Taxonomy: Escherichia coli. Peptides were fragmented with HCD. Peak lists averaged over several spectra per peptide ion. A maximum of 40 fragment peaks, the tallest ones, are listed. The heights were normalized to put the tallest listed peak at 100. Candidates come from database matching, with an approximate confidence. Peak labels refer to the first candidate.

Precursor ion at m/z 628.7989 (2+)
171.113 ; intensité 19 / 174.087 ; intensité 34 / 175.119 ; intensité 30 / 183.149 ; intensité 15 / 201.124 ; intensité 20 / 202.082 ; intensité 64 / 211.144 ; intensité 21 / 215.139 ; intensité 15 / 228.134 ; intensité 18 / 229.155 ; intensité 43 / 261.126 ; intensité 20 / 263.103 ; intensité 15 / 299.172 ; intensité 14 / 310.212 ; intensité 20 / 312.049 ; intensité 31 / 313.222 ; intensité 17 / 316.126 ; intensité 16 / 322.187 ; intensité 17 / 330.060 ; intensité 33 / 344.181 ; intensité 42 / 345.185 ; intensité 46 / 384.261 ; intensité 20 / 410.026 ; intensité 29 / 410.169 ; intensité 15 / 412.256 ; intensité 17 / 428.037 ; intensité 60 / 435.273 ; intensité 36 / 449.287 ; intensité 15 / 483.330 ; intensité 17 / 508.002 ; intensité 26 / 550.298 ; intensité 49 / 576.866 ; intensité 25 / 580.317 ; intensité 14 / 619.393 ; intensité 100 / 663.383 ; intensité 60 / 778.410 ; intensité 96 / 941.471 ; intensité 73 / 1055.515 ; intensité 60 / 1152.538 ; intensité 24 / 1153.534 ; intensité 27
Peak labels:
175.12	y1
322.19	y2
435.27	y3
550.30	y4
663.38	y5
778.41	y6
941.47	y7
1055.52	y8
202.08	b2
316.13	b3
174.09	a2
Potential peptides:
- NSNYDIDLFR (very strong, 99%)
Modifications: none
Monoisotopic mass: 1255.5833 Da
Share of listed intensity explained: 41%
Organism: Escherichia coli
Order not shown by the fragments: N1-S2